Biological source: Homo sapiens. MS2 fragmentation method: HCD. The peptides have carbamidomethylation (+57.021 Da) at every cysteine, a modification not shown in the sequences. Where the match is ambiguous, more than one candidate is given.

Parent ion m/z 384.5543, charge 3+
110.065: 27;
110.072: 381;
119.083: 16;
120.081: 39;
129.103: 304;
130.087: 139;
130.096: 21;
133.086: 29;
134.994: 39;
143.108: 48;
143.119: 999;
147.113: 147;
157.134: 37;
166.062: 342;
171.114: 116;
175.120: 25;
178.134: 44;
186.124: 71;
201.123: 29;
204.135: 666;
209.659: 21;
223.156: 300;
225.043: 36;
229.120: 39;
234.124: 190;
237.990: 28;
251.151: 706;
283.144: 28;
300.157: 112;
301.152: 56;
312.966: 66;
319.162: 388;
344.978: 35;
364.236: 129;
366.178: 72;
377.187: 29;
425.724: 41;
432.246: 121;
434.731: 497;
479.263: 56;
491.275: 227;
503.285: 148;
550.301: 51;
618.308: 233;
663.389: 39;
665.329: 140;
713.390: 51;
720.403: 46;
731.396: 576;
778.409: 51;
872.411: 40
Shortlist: {"GLIHLDALDGK": "firm"}
Mods: none | Elemental formula: C51H86N14O16 | Explained intensity: 82% | Bond coverage: 9 of 10 | Organism: Homo sapiens | Precursor neutral mass: 1150.641 Da | Residues the ladder does not order: G1-L2
What each peak is:
mz,ion
147.113,y1
204.135,y2
319.162,y3
432.246,y4
503.285,y5
618.308,y6
731.396,y7
434.731,y8++
491.275,y9++
171.114,b2
720.403,b7
129.103,y1-H2O
130.087,y1-NH3
186.124,y2-H2O
301.152,y3-H2O
713.390,y7-H2O
425.724,y8-H2O++
143.119,a2
201.123,internal LD-CO
223.156,internal IH-CO
229.120,internal LD
251.151,internal IH
300.157,internal LDA
364.236,internal LIH
366.178,internal HLD
479.263,internal IHLD
110.072,Imm-H